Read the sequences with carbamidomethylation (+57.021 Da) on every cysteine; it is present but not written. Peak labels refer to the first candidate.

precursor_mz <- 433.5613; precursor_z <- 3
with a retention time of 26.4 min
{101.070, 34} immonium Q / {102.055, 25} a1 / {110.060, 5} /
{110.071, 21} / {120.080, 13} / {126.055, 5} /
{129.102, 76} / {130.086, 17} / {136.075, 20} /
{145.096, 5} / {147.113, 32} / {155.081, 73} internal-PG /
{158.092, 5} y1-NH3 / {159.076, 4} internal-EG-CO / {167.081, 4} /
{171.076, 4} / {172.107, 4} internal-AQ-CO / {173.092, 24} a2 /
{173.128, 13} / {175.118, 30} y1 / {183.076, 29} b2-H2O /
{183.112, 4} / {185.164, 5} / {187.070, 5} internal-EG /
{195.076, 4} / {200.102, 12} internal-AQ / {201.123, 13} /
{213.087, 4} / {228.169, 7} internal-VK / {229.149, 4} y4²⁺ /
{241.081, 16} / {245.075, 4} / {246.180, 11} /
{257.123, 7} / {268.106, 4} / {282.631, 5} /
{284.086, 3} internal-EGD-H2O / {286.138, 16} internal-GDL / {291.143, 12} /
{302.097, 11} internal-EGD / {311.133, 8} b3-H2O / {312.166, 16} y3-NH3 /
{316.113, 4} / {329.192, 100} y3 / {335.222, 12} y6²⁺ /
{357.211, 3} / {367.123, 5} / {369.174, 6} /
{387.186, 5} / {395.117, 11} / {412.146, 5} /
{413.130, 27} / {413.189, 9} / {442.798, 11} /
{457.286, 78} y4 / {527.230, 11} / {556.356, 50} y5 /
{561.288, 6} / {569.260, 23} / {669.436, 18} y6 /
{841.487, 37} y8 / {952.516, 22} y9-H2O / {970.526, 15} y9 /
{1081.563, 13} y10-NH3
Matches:
- EAQEGDLVKPGR [99%]
PTMs: none
Chemical formula: C54H91N17O20
Calculated monoisotopic mass: 1297.6626 Da
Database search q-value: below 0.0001
Observed mass: 1297.662 Da

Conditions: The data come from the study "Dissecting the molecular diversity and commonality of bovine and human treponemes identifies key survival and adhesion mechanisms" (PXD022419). Sample conditions: material: cell pellet. The digesting enzyme was trypsin. The instrument used was Q Exactive.